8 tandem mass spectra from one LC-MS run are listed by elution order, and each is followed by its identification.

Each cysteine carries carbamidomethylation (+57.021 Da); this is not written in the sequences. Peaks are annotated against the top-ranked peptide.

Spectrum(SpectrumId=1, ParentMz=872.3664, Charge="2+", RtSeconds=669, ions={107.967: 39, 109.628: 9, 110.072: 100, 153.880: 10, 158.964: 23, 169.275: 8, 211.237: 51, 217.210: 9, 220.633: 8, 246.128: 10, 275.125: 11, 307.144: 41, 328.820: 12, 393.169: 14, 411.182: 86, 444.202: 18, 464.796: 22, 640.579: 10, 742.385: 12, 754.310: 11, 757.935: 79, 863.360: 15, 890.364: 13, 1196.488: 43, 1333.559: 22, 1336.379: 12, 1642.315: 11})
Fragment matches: [(307.14, "y2 +CK"), (444.20, "y3 +H"), (1196.49, "y10"), (1333.56, "y11 +H"), (411.18, "b3 +CLH"), (393.17, "b3-H2O"), (246.13, "a2"), (863.36, "precursor-H2O++"), (275.13, "internal HH"), (110.07, "imm(H)")]
Candidates, best first:
  CLHHTEGPHCAHCK, probability 90%
From protein: Laminin subunit beta-2 (LAMB2, P55268)
Protein positions: 1010-1023
Neutral mass: 1742.718 Da

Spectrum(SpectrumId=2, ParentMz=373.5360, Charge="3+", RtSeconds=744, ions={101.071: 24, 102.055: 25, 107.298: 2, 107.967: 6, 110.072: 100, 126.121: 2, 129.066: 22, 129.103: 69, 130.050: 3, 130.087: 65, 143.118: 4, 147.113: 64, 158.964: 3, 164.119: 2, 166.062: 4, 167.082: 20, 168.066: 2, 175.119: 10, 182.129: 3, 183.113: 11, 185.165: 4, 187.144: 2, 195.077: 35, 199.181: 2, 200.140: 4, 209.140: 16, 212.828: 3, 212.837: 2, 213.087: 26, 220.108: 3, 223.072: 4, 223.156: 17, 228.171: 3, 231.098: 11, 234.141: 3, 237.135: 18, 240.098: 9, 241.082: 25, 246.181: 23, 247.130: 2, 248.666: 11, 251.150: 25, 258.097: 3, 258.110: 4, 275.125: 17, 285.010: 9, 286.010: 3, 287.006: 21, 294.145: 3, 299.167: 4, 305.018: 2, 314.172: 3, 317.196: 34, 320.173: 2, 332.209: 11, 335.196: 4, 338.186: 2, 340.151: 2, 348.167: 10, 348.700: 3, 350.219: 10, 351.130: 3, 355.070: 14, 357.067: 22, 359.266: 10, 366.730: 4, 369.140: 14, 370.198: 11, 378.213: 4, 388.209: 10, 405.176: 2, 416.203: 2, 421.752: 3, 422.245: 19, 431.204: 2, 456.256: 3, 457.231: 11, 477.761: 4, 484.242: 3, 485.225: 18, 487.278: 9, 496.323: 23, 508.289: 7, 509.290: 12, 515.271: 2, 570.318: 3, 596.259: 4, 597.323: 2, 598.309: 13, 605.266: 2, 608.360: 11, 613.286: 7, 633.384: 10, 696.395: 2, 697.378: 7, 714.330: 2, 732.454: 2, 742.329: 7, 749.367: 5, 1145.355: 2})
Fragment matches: [(147.11, "y1 +K"), (246.18, "y2 +V"), (359.27, "y3 +I"), (496.32, "y4 +H"), (248.67, "y4++"), (633.38, "y5 +H"), (317.20, "y5++"), (732.45, "y6 +V"), (366.73, "y6++"), (129.10, "y1-H2O"), (130.09, "y1-NH3"), (228.17, "y2-H2O"), (422.25, "y7-NH3++"), (241.08, "b2-H2O"), (369.14, "b3-H2O"), (605.27, "b5-H2O"), (742.33, "b6-H2O"), (102.06, "a1"), (231.10, "a2"), (350.22, "internal HIV"), (388.21, "internal HHI"), (487.28, "internal VHHI"), (101.07, "imm(Q)"), (110.07, "imm(H)")]
Candidates, best first:
  EEQVHHIVK, probability 98%
From protein: SUN domain-containing protein 2 (SUN2, Q9UH99)
Protein positions: 525-533
Neutral mass: 1117.586 Da

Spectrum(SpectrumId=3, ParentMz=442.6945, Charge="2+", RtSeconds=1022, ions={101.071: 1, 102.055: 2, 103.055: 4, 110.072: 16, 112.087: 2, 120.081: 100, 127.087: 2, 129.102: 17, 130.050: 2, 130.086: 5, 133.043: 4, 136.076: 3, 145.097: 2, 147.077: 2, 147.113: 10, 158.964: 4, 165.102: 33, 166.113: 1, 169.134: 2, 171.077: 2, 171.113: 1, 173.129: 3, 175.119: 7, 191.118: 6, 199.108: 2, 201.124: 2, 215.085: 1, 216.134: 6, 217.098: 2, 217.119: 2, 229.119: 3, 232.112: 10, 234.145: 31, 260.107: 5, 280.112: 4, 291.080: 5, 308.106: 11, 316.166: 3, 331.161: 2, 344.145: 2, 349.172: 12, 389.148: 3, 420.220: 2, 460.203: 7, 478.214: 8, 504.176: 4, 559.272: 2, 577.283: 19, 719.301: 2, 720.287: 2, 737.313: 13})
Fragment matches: [(147.11, "y1 +K"), (234.15, "y2 +S"), (349.17, "y3 +D"), (478.21, "y4 +E"), (577.28, "y5 +V"), (737.31, "y6 +C"), (308.11, "b2 +FC"), (129.10, "y1-H2O"), (130.09, "y1-NH3"), (216.13, "y2-H2O"), (217.12, "y2-NH3"), (331.16, "y3-H2O"), (460.20, "y4-H2O"), (559.27, "y5-H2O"), (719.30, "y6-H2O"), (720.29, "y6-NH3"), (280.11, "a2"), (201.12, "internal VE-CO"), (229.12, "internal VE"), (232.11, "internal CV-CO"), (260.11, "internal CV"), (344.15, "internal VED"), (389.15, "internal CVE"), (504.18, "internal CVED"), (102.06, "imm(E)"), (120.08, "imm(F)"), (133.04, "imm(C(cam))")]
Candidates, best first:
  FCVEDSK, probability 99%
From protein: Prostaglandin E synthase 3 (PTGES3, Q15185)
Protein positions: 19-25
Neutral mass: 883.374 Da

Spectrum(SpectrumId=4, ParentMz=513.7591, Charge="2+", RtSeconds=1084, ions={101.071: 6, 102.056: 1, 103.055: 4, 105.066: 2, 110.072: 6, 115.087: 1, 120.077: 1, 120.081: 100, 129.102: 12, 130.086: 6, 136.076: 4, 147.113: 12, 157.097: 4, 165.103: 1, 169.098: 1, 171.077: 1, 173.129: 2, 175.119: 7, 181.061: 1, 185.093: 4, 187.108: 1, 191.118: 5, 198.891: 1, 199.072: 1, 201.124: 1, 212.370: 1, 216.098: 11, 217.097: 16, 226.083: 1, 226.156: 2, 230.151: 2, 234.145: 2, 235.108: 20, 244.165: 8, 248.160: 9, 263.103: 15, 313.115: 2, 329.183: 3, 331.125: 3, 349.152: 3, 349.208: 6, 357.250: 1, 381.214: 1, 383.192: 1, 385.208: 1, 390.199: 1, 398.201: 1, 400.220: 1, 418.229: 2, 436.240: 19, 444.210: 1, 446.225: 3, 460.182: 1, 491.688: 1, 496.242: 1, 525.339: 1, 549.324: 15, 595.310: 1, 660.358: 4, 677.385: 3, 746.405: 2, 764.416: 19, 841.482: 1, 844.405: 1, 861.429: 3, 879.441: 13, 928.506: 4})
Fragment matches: [(147.11, "y1 +K"), (248.16, "y2 +T"), (349.21, "y3 +T"), (436.24, "y4 +S"), (549.32, "y5 +I"), (677.39, "y6 +Q"), (764.42, "y7 +S"), (879.44, "y8 +D"), (263.10, "b2 +FD"), (129.10, "y1-H2O"), (130.09, "y1-NH3"), (230.15, "y2-H2O"), (418.23, "y4-H2O"), (660.36, "y6-NH3"), (746.41, "y7-H2O"), (861.43, "y8-H2O"), (460.18, "b4-H2O"), (235.11, "a2"), (173.13, "internal IS-CO"), (201.12, "internal IS"), (216.10, "internal SQ"), (313.12, "internal DSQ-H2O"), (329.18, "internal SQI"), (331.13, "internal DSQ"), (444.21, "internal DSQI"), (101.07, "imm(Q)"), (120.08, "imm(F)")]
Candidates, best first:
  FDSQISTTK, probability 99%
From protein: Laminin subunit alpha-5 (LAMA5, O15230)
Protein positions: 2956-2964
Neutral mass: 1025.504 Da

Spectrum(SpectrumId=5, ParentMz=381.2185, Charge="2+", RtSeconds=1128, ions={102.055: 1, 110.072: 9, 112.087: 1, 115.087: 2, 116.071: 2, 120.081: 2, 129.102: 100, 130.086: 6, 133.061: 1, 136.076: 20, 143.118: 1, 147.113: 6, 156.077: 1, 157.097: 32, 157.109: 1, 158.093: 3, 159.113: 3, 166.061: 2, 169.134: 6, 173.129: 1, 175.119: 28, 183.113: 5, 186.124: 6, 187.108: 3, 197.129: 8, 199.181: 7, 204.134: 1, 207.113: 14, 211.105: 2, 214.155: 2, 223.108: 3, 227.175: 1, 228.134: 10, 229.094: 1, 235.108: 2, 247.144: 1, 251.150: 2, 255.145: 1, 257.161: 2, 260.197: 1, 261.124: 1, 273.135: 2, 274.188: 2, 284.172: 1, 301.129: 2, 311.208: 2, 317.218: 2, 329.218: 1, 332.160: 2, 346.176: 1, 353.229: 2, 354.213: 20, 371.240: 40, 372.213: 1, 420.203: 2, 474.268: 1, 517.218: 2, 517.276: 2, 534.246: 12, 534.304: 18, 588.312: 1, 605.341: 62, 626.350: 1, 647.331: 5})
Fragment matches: [(175.12, "y1 +R"), (274.19, "y2 +V"), (371.24, "y3 +P"), (534.30, "y4 +Y"), (605.34, "y5 +A"), (157.10, "b2 +GV"), (228.13, "b3 +A"), (157.11, "y1-H2O"), (158.09, "y1-NH3"), (257.16, "y2-NH3"), (353.23, "y3-H2O"), (354.21, "y3-NH3"), (517.28, "y4-NH3"), (588.31, "y5-NH3"), (129.10, "a2"), (372.21, "precursor-H2O++"), (169.13, "internal PV-CO"), (197.13, "internal PV"), (207.11, "internal AY-CO"), (235.11, "internal AY"), (261.12, "internal YP"), (332.16, "internal AYP"), (112.09, "imm(R-NH3)"), (136.08, "imm(Y)")]
Candidates, best first:
  GVAYPVR, probability 99%
From protein: Basement membrane-specific heparan sulfate proteoglycan core protein (HSPG2, P98160)
Protein positions: 2531-2537
Neutral mass: 760.422 Da

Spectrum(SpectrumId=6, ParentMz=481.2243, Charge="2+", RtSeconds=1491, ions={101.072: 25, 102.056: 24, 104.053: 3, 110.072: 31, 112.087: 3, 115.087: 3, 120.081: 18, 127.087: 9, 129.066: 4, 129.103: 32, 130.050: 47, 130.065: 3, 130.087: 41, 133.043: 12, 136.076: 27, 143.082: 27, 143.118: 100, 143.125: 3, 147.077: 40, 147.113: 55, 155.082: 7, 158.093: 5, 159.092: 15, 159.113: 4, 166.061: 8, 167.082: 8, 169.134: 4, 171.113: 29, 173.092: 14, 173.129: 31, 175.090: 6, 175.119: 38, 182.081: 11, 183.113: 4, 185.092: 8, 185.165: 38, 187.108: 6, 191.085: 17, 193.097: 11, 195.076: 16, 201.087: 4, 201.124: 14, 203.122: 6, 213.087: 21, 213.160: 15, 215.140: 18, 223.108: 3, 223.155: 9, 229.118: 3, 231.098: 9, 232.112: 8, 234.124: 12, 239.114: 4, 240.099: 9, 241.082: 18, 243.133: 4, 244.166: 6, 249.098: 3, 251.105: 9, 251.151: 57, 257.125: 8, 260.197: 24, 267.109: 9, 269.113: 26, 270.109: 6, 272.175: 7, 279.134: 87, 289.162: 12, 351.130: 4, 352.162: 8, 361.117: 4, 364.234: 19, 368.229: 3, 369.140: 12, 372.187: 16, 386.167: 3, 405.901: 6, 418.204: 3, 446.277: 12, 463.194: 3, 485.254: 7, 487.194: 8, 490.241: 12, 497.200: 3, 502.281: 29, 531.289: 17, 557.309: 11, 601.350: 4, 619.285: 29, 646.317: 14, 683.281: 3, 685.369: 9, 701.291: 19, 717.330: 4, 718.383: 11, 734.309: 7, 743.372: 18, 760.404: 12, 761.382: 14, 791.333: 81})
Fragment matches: [(175.12, "y1 +R"), (289.16, "y2 +N"), (418.20, "y3 +E"), (531.29, "y4 +L"), (646.32, "y5 +D"), (743.37, "y6 +P"), (372.19, "y6++"), (158.09, "y1-NH3"), (191.09, "a2"), (102.06, "imm(E)"), (104.05, "imm(M)"), (112.09, "imm(R-NH3)")]
Candidates, best first:
  SMPDLENR, probability 90%
From protein: Beta-2-syntrophin (SNTB2, Q13425)
Protein positions: 258-265
Neutral mass: 960.434 Da

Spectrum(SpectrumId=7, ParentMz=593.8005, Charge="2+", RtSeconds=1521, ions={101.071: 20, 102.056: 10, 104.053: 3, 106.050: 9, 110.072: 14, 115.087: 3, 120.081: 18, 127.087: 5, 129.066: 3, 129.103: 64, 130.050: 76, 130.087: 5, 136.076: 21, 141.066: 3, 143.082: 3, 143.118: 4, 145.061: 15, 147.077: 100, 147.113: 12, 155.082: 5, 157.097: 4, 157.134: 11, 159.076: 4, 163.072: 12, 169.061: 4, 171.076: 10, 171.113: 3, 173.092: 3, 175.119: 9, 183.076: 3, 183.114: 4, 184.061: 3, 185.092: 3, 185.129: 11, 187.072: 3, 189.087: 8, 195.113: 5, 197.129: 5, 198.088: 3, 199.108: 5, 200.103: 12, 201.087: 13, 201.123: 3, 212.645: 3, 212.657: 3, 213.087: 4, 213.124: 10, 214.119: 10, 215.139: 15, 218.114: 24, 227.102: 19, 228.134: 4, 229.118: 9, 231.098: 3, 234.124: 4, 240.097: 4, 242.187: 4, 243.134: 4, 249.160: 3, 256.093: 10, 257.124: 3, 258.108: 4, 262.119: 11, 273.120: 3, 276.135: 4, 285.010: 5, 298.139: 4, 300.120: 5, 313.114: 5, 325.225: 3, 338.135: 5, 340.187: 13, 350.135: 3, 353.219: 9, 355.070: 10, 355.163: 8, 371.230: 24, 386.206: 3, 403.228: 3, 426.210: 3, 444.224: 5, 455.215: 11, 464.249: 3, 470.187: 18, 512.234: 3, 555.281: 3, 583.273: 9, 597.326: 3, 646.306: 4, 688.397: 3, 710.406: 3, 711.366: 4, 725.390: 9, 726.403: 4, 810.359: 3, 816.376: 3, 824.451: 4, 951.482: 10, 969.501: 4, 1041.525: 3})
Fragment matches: [(147.08, "y1 +Q"), (218.11, "y2 +A"), (816.38, "y8"), (242.19, "b2 +KI"), (371.23, "b3 +E"), (597.33, "b5 +PE"), (710.41, "b6 +L"), (129.07, "y1-H2O"), (130.05, "y1-NH3"), (200.10, "y2-H2O"), (201.09, "y2-NH3"), (353.22, "b3-H2O"), (951.48, "b9-H2O"), (340.19, "internal IEP"), (455.22, "internal PELD"), (512.23, "internal PELDG"), (101.07, "imm(Q)"), (102.06, "imm(E)")]
Candidates, best first:
  KIEPELDGSAQ, probability 99%
From protein: Glucose-6-phosphate isomerase (GPI, P06744)
Protein positions: 524-534
Neutral mass: 1185.586 Da

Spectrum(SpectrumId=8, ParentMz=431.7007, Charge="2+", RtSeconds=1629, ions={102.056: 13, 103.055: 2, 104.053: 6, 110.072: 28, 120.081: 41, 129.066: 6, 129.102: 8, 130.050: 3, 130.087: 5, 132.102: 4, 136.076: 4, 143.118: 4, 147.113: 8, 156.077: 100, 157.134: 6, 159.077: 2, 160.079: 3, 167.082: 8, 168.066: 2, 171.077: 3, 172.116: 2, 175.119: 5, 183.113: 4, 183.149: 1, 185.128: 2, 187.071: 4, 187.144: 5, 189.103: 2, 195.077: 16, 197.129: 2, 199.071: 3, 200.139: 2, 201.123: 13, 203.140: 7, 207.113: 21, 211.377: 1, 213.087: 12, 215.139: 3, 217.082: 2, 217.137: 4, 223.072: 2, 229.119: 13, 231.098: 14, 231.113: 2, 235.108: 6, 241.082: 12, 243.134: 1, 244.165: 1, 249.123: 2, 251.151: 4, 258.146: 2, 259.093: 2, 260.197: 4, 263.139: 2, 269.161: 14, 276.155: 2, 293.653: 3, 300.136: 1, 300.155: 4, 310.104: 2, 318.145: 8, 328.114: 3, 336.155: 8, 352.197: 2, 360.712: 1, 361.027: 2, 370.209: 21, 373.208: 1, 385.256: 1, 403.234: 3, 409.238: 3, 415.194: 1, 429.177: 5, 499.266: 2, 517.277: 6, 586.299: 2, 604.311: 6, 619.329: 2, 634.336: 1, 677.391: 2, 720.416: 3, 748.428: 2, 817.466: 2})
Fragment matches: [(156.08, "y1 +H"), (269.16, "y2 +I"), (370.21, "y3 +T"), (517.28, "y4 +F"), (604.31, "y5 +S"), (259.09, "b2 +EE"), (251.15, "y2-H2O"), (352.20, "y3-H2O"), (499.27, "y4-H2O"), (586.30, "y5-H2O"), (293.65, "y5-H2O++"), (241.08, "b2-H2O"), (328.11, "b3-H2O"), (102.06, "a1"), (231.10, "a2"), (187.14, "internal TI-CO"), (197.13, "internal TI-H2O"), (199.07, "internal ES-H2O"), (207.11, "internal SF-CO"), (215.14, "internal TI"), (217.08, "internal ES"), (231.11, "internal FT-H2O"), (235.11, "internal SF"), (249.12, "internal FT"), (318.15, "internal SFT-H2O"), (336.16, "internal SFT"), (110.07, "imm(H)"), (120.08, "imm(F)")]
Candidates, best first:
  EESFTIH, probability 99%
Neutral mass: 861.387 Da

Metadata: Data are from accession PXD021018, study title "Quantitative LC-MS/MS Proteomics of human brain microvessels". The sample was taken from Homo sapiens. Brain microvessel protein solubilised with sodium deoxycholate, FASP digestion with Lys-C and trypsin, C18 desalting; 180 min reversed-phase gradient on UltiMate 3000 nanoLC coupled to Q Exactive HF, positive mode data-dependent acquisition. Conditions of this sample: material: brain microvessels; extract: tryptic peptides (FASP). Digest: trypsin. Note that the data were acquired on Q Exactive HF with HCD fragmentation.